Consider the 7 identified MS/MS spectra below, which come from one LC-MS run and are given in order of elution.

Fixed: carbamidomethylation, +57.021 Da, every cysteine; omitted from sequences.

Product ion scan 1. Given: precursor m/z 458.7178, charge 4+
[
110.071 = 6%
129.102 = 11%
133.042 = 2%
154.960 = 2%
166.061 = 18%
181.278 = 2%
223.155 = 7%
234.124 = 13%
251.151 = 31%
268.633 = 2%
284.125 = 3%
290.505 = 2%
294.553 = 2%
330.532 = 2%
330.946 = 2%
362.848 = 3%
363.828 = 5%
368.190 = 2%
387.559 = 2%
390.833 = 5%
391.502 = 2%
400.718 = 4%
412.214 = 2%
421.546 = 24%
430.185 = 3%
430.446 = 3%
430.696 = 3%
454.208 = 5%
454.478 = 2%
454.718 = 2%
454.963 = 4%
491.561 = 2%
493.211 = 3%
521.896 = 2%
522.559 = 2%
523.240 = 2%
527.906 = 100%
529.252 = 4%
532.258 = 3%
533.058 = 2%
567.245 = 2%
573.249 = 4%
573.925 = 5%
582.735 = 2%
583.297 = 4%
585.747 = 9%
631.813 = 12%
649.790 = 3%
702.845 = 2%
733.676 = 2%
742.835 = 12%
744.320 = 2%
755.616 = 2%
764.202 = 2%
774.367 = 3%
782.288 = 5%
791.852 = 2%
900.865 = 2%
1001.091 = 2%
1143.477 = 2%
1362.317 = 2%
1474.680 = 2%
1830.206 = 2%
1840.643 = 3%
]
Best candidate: IHPGEKPYKCEECGK (90%)
Modified residues: only the fixed ones
Identified fragments: immonium H (110.071), y1-H2O (129.102), immonium C(cam) (133.042), a2 (223.155), b2 (251.151), int(PGE) (284.125), y9+++ (390.833), y14++++ (430.446), y14++++ isotope (430.696), precursor-H2O++++ (454.208), y4 (493.211), y13+++ (527.906), y9++ (585.747), y10++ (649.790), y12++ (742.835), y6 (782.288)

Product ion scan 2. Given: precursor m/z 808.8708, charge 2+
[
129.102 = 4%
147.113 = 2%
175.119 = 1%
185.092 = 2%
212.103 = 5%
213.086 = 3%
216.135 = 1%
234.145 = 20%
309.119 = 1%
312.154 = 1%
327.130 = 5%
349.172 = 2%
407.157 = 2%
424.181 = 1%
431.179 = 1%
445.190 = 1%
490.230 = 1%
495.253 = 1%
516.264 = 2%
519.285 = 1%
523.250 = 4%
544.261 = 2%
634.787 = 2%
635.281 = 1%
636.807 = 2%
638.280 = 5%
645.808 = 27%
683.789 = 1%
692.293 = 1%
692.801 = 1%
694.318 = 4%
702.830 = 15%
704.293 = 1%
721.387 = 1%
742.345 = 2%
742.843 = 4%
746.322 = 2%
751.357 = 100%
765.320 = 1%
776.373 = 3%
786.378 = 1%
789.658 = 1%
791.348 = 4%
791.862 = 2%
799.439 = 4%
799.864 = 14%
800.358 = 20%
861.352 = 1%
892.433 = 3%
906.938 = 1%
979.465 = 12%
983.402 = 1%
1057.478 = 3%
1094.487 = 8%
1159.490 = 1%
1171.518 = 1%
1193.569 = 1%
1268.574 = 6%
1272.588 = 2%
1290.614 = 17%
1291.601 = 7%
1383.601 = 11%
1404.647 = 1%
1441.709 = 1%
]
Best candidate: DPNPVDSGCRGIDSK (99%)
Modified residues: only the fixed ones
Identified fragments: y1-H2O (129.102), y1 (147.113), a2 (185.092), int(PN) (212.103), b2 (213.086), y2-H2O (216.135), y2 (234.145), b3-H2O (309.119), int(PVD) (312.154), b3 (327.130), y3 (349.172), b4-NH3 (407.157), b4 (424.181), int(GCRG) (431.179), y9++ (490.230), a5 (495.253), y5 (519.285), b5 (523.250), b12++ (634.787), y12-H2O++ (636.807), b6 (638.280), y12++ (645.808), b13-NH3++ (683.789), b13++ (692.293), b13++ isotope (692.801), y13-NH3++ (694.318), y13++ (702.830), y14-H2O++ (742.345), y14-NH3++ (742.843), y14++ (751.357), b8-NH3 (765.320), precursor-H2O++ (799.864), precursor-NH3++ (800.358), y8 (892.433), y9 (979.465), y10 (1094.487), y11 (1193.569), b12 (1268.574), y12-H2O (1272.588), y12 (1290.614), b13 (1383.601), y13 (1404.647)

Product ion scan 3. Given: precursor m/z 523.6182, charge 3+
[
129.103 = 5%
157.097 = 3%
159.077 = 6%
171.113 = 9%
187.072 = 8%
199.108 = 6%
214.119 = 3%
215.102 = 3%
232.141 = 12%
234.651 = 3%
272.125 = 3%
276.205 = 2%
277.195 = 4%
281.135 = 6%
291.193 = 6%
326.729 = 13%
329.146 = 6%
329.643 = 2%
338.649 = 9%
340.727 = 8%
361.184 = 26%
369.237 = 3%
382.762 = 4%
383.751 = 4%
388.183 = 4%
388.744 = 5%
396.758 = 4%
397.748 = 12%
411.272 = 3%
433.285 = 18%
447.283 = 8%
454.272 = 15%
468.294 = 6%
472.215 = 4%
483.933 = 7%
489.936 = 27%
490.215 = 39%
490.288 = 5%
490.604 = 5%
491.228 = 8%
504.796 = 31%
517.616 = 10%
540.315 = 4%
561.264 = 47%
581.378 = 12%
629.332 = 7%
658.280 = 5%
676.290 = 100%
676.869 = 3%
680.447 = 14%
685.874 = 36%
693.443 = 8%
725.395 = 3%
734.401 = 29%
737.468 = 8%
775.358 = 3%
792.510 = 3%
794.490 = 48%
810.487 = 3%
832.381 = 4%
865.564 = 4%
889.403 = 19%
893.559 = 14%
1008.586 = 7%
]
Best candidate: TPLRIVGGVDAEEGR (99%)
Modified residues: none
Identified fragments: int(VG-CO) (129.103), int(VG) (157.097), int(DA-CO) (159.077), a2 (171.113), int(DA) (187.072), b2 (199.108), int(VGG) (214.119), int(VD) (215.102), y2 (232.141), b4++ (234.651), int(GVD) (272.125), y5++ (281.135), b5++ (291.193), int(GGVD) (329.146), y6-H2O++ (329.643), y6++ (338.649), b6++ (340.727), y3 (361.184), b7++ (369.237), y7++ (388.183), b8-H2O++ (388.744), b8++ (397.748), b9++ (447.283), b4 (468.294), y4-H2O (472.215), y14+++ (489.936), b10++ (504.796), precursor-H2O+++ (517.616), b11++ (540.315), y5 (561.264), b5 (581.378), y12++ (629.332), y6-H2O (658.280), y6 (676.290), y13-H2O++ (676.869), b6 (680.447), y13++ (685.874), y14-H2O++ (725.395), y14++ (734.401), b7 (737.468), y7 (775.358), b8 (794.490), y8 (832.381), a9 (865.564), y9 (889.403), b9 (893.559), b10 (1008.586)

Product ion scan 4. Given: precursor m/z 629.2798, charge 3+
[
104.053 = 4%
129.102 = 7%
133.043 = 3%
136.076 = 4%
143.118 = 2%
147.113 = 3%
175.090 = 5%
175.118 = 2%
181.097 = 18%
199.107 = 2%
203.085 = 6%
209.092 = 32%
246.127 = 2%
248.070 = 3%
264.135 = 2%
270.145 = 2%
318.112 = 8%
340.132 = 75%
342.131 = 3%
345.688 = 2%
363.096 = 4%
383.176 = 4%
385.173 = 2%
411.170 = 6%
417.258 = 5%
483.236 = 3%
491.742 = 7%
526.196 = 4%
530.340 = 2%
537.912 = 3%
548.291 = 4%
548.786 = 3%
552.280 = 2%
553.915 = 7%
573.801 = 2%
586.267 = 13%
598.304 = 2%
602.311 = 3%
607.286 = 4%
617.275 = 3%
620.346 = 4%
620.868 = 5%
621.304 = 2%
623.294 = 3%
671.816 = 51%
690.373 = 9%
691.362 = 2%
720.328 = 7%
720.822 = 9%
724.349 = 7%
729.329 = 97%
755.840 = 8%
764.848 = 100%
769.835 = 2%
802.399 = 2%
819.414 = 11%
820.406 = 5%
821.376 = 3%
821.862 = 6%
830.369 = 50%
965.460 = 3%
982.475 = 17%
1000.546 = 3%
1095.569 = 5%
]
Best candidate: EPMADSCIYECIRNK (99%)
Modified residues: only the fixed ones
Identified fragments: immonium M (104.053), y1-H2O (129.102), immonium C(cam) (133.043), immonium Y (136.076), y1 (147.113), int(MA-CO) (175.090), a2 (199.107), int(MA) (203.085), b2-H2O (209.092), int(SC) (248.070), int(MAD) (318.112), b3-H2O (340.132), y5++ (345.688), int(DSC) (363.096), b4-H2O (411.170), y3 (417.258), y7++ (491.742), b5-H2O (526.196), y4 (530.340), y13+++ (553.915), y14+++ (586.267), y10++ (671.816), y5 (690.373), y11-H2O++ (720.328), y11-NH3++ (720.822), y11++ (729.329), y12-H2O++ (755.840), y12++ (764.848), y6 (819.414), y13-NH3++ (821.862), y13++ (830.369), y7-NH3 (965.460), y7 (982.475), y8 (1095.569)

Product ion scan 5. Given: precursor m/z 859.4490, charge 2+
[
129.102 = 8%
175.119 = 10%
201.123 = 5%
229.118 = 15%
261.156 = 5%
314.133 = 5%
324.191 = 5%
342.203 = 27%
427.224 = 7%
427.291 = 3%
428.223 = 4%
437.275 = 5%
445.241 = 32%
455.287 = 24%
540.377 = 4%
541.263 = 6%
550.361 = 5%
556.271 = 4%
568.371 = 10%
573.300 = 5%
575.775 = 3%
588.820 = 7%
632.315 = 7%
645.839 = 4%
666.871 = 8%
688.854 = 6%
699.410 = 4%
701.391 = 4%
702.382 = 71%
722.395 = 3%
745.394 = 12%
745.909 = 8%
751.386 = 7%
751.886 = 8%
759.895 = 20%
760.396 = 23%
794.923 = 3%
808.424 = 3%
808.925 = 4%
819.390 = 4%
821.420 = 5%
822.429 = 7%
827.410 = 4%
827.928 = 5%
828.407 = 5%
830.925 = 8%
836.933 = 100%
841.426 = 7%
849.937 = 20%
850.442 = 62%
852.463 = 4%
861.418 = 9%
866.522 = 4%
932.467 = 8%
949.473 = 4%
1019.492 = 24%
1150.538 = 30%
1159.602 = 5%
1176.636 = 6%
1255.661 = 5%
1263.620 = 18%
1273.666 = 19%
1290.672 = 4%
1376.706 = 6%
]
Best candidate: EVLLLMSACKQPSNK (99%)
Modified residues: only the fixed ones
Identified fragments: y1-H2O (129.102), a2 (201.123), b2 (229.118), y2 (261.156), b3-H2O (324.191), b3 (342.203), y4-H2O (427.224), a4 (427.291), b4-H2O (437.275), y4 (445.241), b4 (455.287), a5 (540.377), b5-H2O (550.361), y5-NH3 (556.271), b5 (568.371), y5 (573.300), y10++ (575.775), y11++ (632.315), y12++ (688.854), b6 (699.410), y6 (701.391), y13++ (745.394), y14++ (794.923), precursor-H2O++ (850.442), y7 (861.418), y8 (932.467), y9 (1019.492), y10 (1150.538), b11-H2O (1255.661), y11 (1263.620), b11 (1273.666), y12 (1376.706)

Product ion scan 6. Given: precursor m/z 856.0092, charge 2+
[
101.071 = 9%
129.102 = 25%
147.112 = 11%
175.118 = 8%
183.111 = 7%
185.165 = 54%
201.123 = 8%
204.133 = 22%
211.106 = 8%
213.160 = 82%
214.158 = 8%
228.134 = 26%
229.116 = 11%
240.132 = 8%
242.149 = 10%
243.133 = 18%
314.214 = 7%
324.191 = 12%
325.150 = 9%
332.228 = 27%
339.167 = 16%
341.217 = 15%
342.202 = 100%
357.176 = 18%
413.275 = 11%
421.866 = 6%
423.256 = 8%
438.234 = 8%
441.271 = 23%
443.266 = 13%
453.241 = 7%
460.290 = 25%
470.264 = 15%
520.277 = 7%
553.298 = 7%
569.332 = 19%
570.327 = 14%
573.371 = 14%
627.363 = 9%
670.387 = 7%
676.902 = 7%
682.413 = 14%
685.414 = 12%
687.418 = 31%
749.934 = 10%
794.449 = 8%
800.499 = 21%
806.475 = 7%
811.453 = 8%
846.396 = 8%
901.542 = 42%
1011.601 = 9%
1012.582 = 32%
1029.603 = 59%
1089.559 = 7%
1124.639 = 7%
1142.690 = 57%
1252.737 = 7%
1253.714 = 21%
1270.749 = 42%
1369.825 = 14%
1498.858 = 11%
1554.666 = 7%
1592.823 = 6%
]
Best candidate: VLEVQIQTLNIQKGK (99%)
Modified residues: none
Identified fragments: immonium Q (101.071), y1-H2O (129.102), y1 (147.112), a2 (185.165), int(EV-CO) (201.123), y2 (204.133), int(EV-H2O) (211.106), b2 (213.160), int(VQ) (228.134), int(EV) (229.116), int(QI) (242.149), int(LE) (243.133), b3-H2O (324.191), y3 (332.228), int(EVQ-H2O) (339.167), int(VQI) (341.217), b3 (342.202), int(EVQ) (357.176), a4 (413.275), b4-H2O (423.256), b4 (441.271), y4-NH3 (443.266), y4 (460.290), int(LEVQ) (470.264), b5 (569.332), y5 (573.371), y11-NH3++ (627.363), y6-NH3 (670.387), y12-NH3++ (676.902), b6 (682.413), y12++ (685.414), y6 (687.418), y13++ (749.934), y7 (800.499), y14++ (806.475), y8 (901.542), y9-H2O (1011.601), y9-NH3 (1012.582), y9 (1029.603), y10 (1142.690), y11-H2O (1252.737), y11-NH3 (1253.714), y11 (1270.749), y12 (1369.825), y13 (1498.858)

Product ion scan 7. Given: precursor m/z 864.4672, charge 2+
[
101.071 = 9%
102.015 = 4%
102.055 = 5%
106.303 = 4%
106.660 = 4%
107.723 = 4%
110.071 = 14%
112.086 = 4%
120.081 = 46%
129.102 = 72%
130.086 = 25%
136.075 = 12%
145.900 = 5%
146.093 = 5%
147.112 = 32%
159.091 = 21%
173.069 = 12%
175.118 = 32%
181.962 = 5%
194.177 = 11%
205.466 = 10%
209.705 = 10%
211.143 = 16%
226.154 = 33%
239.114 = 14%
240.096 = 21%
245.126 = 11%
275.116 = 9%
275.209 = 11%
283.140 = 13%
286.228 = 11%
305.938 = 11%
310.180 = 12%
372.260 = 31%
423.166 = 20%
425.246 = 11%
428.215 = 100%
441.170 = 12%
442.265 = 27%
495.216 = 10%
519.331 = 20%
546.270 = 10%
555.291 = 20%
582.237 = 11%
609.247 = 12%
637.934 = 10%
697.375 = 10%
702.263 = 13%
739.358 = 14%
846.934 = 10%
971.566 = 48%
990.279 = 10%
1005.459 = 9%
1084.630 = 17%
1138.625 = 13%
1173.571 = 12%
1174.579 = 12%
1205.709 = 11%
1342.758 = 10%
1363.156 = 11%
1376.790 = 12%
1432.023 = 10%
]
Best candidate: QQNSWLPANGLFPKK (90%)
Modified residues: none
Identified fragments: a1 (101.071), immonium F (120.081), y1-H2O (129.102), y1-NH3 (130.086), y1 (147.112), immonium W (159.091), b2-H2O (239.114), b2-NH3 (240.096), y2 (275.209), int(PAN) (283.140), y3 (372.260), b4-NH3 (441.170), y4 (519.331), b6-H2O (739.358), y9 (971.566), y10 (1084.630)

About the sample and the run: Fragmentation by HCD. The sample consists of synthetic peptides.